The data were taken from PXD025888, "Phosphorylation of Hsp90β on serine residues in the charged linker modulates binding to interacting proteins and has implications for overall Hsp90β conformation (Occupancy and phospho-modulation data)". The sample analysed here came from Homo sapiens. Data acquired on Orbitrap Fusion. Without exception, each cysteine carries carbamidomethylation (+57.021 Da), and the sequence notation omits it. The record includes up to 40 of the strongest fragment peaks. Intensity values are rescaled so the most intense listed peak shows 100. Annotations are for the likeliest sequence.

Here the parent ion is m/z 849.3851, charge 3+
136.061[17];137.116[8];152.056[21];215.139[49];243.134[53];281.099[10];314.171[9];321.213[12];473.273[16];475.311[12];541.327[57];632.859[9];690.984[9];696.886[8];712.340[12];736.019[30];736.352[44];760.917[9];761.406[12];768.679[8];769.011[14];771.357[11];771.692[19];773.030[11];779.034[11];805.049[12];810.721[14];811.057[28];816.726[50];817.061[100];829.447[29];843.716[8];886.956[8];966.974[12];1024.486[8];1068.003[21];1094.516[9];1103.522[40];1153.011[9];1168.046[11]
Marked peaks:
  137.116 y1-H2O
  215.139 a2
  243.134 b2
  314.171 b3
  321.213 y5²⁺
  475.311 y4
  541.327 y9²⁺
  632.859 y11-H3PO4²⁺
  696.886 y12-H3PO4²⁺
  760.917 y13-H3PO4²⁺
  761.406 y13-H3PO4²⁺ iso1
  768.679 y19³⁺
  769.011 y19³⁺ iso1
  816.726 parent-H3PO4³⁺
  817.061 parent-H3PO4³⁺ iso1
  829.447 y14-H3PO4²⁺
  843.716 parent-NH3³⁺
  886.956 y15-H3PO4²⁺
  966.974 y16-H3PO4²⁺
  1024.486 y17-H3PO4²⁺
  1068.003 y18-H3PO4²⁺
  1103.522 y19-H3PO4²⁺
  1168.046 y20-H3PO4²⁺
Suggested sequence: LEASDCDHQQNS[+79.9663]PTLER[+10.0083]PGR[+10.0083]K[+8.0142] - 98%
Molecular formula: C80[13C]18H161N24[15N]10O40PS | Monoisotopic mass: 2545.1375 Da | Error: -1.6 ppm | Intensity explained: 66% | Bonds covered: 5 of 20 | Source protein: Nicotinamide/nicotinic acid mononucleotide adenylyltransferase 1 (NMNAT1, Q9HAN9) | Position in protein: 106-126 | Taxon: Homo sapiens | Stretches of unproven order: L1-E2, S4-S12, P13-E16, P18-K21